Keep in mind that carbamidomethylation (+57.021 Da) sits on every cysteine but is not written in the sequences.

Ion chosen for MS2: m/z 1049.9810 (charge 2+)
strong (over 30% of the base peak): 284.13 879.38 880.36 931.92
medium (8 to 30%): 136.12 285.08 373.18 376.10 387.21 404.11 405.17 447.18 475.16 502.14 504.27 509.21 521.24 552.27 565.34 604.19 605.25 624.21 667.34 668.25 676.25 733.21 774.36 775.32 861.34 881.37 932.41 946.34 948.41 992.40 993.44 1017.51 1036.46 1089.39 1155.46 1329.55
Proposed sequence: DSVFGYTSSYLPDYVEEK - 90%
Mods: none; Monoisotopic mass: 2097.9419 Da; Intensity explained: 49%; Bond coverage: 6 of 17; Protein match: Type III effector Hrp-dependent outers (Tery_1764, Q114Q0); Location: 151-168; Species: Trichodesmium erythraeum
Peak labels: 879.38 -> y7, 284.13 -> b3-H2O, 880.36 -> y7 isotope, 667.34 -> y5, 136.12 -> imm. Y, 992.40 -> y8 or y17++, 405.17 -> y3, 861.34 -> y7-H2O, 387.21 -> y3-H2O, 504.27 -> y4, 1155.46 -> y9, 1089.39 -> b10-H2O, 668.25 -> y5 isotope, 1329.55 -> y11

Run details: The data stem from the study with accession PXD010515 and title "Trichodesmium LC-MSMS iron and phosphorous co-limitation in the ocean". The sample was sourced from Trichodesmium erythraeum IMS101. The proteins underwent trypsin digestion. What were the spectra measured on? Orbitrap Fusion. Fragments were measured at unit resolution, so match them within 0.5 m/z.